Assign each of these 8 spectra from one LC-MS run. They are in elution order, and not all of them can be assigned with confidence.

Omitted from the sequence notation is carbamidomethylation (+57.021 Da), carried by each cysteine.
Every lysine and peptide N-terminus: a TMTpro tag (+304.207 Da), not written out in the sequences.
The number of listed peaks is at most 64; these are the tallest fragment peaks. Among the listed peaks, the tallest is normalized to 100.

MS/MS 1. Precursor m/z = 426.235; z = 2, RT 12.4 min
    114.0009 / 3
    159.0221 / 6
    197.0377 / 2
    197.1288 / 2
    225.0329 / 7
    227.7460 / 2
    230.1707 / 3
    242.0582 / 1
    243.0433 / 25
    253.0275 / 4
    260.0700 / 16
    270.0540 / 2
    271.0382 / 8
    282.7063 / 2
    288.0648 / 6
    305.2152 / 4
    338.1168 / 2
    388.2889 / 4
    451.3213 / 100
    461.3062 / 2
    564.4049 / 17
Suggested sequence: no peptide assigned

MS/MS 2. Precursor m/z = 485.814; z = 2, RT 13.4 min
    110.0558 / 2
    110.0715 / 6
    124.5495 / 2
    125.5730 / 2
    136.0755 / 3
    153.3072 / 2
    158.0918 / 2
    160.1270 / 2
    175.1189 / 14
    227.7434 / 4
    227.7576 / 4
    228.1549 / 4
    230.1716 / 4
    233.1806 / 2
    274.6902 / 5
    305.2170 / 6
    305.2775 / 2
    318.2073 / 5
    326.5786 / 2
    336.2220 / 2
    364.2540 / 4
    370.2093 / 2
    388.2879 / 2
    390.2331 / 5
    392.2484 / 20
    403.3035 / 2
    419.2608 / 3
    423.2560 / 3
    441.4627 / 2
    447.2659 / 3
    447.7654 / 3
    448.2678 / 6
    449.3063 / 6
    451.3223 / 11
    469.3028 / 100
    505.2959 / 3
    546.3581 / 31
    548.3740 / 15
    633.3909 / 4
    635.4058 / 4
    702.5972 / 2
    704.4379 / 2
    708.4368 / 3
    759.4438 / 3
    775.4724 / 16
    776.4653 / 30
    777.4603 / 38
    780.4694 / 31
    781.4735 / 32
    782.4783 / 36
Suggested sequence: unassigned

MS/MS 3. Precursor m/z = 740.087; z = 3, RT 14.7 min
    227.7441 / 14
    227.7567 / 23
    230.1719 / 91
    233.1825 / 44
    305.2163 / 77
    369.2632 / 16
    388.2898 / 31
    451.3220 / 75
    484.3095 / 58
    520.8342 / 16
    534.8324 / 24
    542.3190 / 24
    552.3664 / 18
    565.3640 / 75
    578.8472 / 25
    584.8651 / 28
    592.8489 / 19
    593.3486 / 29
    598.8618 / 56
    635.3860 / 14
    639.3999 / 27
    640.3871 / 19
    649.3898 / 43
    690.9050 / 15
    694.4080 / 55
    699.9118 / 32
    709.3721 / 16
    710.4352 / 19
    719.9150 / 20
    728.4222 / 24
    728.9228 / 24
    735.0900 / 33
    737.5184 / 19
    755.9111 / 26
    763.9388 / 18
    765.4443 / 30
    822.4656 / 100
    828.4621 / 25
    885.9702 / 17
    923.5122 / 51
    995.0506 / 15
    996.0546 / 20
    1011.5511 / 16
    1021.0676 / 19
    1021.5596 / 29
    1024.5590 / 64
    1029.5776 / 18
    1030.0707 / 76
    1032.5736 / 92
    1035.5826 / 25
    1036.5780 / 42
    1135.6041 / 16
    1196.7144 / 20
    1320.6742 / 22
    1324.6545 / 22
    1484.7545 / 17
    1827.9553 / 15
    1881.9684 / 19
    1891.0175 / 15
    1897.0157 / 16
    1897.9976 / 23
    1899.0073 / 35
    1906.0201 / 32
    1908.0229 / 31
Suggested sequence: KEESTPNNASTK, 75%
Annotated peaks:
    227.7441 / 14 ?
    227.7567 / 23 ?
    230.1719 / 91 ?
    233.1825 / 44 ?
    305.2163 / 77 intact tag
    369.2632 / 16 b1^2
    388.2898 / 31 ?
    451.3220 / 75 y1
    484.3095 / 58 ?
    520.8342 / 16 ?
    534.8324 / 24 ?
    542.3190 / 24 ?
    552.3664 / 18 y2
    565.3640 / 75 ?
    578.8472 / 25 ?
    584.8651 / 28 ?
    592.8489 / 19 ?
    593.3486 / 29 ?
    598.8618 / 56 ?
    635.3860 / 14 ?
    639.3999 / 27 y3
    640.3871 / 19 ?
    649.3898 / 43 ?
    690.9050 / 15 ?
    694.4080 / 55 ?
    699.9118 / 32 ?
    709.3721 / 16 ?
    710.4352 / 19 y4
    719.9150 / 20 ?
    728.4222 / 24 ?
    728.9228 / 24 ?
    735.0900 / 33 ?
    737.5184 / 19 b1
    755.9111 / 26 ?
    763.9388 / 18 ?
    765.4443 / 30 ?
    822.4656 / 100 ?
    828.4621 / 25 ?
    885.9702 / 17 ?
    923.5122 / 51 ?
    995.0506 / 15 ?
    996.0546 / 20 ?
    1011.5511 / 16 ?
    1021.0676 / 19 ?
    1021.5596 / 29 ?
    1024.5590 / 64 ?
    1029.5776 / 18 ?
    1030.0707 / 76 ?
    1032.5736 / 92 ?
    1035.5826 / 25 y7
    1036.5780 / 42 ?
    1135.6041 / 16 ?
    1196.7144 / 20 ?
    1320.6742 / 22 ?
    1324.6545 / 22 ?
    1484.7545 / 17 ?
    1827.9553 / 15 ?
    1881.9684 / 19 ?
    1891.0175 / 15 ?
    1897.0157 / 16 ?
    1897.9976 / 23 ?
    1899.0073 / 35 ?
    1906.0201 / 32 ?
    1908.0229 / 31 ?

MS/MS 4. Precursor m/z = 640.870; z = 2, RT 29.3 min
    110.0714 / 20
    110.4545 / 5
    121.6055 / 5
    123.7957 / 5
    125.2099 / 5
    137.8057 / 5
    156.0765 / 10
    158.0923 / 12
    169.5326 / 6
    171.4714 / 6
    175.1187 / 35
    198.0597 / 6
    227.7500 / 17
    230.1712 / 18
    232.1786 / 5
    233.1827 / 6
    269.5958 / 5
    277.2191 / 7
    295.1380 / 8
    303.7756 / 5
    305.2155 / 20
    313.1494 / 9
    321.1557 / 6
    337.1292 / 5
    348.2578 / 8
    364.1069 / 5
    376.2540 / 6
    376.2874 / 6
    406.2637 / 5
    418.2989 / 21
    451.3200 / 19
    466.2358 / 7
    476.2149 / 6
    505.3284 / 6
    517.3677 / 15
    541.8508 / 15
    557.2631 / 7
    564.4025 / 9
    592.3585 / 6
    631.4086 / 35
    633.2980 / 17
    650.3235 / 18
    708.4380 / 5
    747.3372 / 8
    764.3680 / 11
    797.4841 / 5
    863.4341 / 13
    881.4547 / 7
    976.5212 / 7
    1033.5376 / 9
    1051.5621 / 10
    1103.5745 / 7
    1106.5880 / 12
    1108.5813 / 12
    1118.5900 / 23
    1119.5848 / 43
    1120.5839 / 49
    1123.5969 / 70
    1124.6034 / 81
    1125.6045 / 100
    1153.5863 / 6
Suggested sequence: LVNPSQYR, 80%
Annotated peaks:
    110.0714 / 20 ?
    110.4545 / 5 ?
    121.6055 / 5 ?
    123.7957 / 5 ?
    125.2099 / 5 ?
    137.8057 / 5 ?
    156.0765 / 10 ?
    158.0923 / 12 y1-17
    169.5326 / 6 ?
    171.4714 / 6 ?
    175.1187 / 35 y1
    198.0597 / 6 ?
    227.7500 / 17 ?
    230.1712 / 18 ?
    232.1786 / 5 ?
    233.1827 / 6 ?
    269.5958 / 5 ?
    277.2191 / 7 ?
    295.1380 / 8 PSQ-18 internal
    303.7756 / 5 ?
    305.2155 / 20 intact tag
    313.1494 / 9 PSQ internal
    321.1557 / 6 y2-17
    337.1292 / 5 ?
    348.2578 / 8 ?
    364.1069 / 5 ?
    376.2540 / 6 ?
    376.2874 / 6 ?
    406.2637 / 5 ?
    418.2989 / 21 b1
    451.3200 / 19 ?
    466.2358 / 7 y3
    476.2149 / 6 PSQY internal
    505.3284 / 6 ?
    517.3677 / 15 b2
    541.8508 / 15 ?
    557.2631 / 7 ?
    564.4025 / 9 ?
    592.3585 / 6 ?
    631.4086 / 35 b3
    633.2980 / 17 y5-17
    650.3235 / 18 y5
    708.4380 / 5 ?
    747.3372 / 8 y6-17
    764.3680 / 11 y6
    797.4841 / 5 b5-18
    863.4341 / 13 y7
    881.4547 / 7 ?
    976.5212 / 7 ?
    1033.5376 / 9 ?
    1051.5621 / 10 ?
    1103.5745 / 7 ?
    1106.5880 / 12 ?
    1108.5813 / 12 ?
    1118.5900 / 23 ?
    1119.5848 / 43 ?
    1120.5839 / 49 ?
    1123.5969 / 70 ?
    1124.6034 / 81 ?
    1125.6045 / 100 ?
    1153.5863 / 6 ?

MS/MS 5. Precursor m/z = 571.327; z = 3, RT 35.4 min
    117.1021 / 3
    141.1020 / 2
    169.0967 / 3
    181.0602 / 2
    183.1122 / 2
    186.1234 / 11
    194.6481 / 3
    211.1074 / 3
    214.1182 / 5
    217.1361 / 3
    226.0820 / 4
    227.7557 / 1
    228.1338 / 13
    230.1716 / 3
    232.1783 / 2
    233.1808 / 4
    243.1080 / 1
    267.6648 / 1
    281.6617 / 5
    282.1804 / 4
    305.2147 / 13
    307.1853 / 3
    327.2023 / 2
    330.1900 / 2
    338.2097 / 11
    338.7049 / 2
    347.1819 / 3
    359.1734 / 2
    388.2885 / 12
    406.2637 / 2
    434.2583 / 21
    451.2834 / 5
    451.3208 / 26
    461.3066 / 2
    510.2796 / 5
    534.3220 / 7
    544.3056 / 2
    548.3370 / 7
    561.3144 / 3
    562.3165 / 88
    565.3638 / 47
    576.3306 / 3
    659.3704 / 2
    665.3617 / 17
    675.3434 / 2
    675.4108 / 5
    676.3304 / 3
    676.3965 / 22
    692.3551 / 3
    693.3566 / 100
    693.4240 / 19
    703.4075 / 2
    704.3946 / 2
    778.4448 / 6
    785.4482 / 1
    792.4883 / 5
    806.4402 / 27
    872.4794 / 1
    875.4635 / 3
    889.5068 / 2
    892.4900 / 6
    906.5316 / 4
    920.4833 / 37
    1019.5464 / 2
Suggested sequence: unassigned

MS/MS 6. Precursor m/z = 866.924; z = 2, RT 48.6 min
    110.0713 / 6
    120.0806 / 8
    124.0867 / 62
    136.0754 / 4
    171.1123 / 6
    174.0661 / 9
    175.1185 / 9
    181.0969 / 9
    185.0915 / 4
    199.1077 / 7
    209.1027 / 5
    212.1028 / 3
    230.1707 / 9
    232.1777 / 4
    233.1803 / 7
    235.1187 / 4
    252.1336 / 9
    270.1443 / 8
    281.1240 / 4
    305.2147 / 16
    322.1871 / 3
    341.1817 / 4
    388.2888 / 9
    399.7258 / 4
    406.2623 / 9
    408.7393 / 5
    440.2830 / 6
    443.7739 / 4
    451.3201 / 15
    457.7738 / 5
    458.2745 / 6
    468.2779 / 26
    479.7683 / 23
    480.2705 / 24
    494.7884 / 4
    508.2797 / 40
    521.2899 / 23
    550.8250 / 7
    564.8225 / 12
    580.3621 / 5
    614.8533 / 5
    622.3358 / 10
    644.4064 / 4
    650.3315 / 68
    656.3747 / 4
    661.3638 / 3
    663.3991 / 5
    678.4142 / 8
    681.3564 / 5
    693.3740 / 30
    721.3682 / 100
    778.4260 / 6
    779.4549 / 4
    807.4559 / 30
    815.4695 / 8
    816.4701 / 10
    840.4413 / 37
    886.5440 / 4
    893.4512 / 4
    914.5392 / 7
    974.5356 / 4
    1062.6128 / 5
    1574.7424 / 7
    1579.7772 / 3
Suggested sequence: not identified

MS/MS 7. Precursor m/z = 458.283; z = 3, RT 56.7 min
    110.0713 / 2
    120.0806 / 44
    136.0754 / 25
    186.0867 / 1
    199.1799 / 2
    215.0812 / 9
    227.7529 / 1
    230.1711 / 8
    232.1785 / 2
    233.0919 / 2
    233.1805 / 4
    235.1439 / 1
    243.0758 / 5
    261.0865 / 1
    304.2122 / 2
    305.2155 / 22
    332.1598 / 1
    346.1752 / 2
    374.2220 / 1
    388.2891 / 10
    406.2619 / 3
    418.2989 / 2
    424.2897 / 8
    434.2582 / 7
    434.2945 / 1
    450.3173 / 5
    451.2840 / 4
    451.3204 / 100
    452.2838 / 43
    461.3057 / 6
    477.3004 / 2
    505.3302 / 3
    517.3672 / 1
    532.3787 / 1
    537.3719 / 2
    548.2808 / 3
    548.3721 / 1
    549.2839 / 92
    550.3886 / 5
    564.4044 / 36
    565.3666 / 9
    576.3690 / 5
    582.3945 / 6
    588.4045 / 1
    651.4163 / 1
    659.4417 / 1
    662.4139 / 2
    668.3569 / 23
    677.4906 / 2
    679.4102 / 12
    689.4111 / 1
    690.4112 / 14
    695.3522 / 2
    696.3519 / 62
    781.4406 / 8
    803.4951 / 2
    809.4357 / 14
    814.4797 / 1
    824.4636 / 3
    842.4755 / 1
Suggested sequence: no reliable match

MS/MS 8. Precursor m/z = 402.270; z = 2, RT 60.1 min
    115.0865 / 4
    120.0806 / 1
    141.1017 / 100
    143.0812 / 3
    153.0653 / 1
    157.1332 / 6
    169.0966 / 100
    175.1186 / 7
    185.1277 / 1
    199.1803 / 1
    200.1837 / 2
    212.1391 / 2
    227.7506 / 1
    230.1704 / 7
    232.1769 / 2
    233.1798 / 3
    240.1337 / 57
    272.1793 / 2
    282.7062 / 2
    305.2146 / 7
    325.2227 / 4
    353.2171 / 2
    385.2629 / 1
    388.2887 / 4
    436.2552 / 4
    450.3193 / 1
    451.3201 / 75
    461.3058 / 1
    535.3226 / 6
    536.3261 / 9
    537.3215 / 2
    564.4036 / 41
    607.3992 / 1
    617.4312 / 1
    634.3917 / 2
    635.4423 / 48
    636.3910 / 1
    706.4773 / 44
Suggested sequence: none found

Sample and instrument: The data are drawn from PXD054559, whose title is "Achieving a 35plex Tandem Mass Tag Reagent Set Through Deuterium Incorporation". Source species: Homo sapiens. Experimental condition: material: cells. The enzyme used for digestion was trypsin. Frag. method: HCD.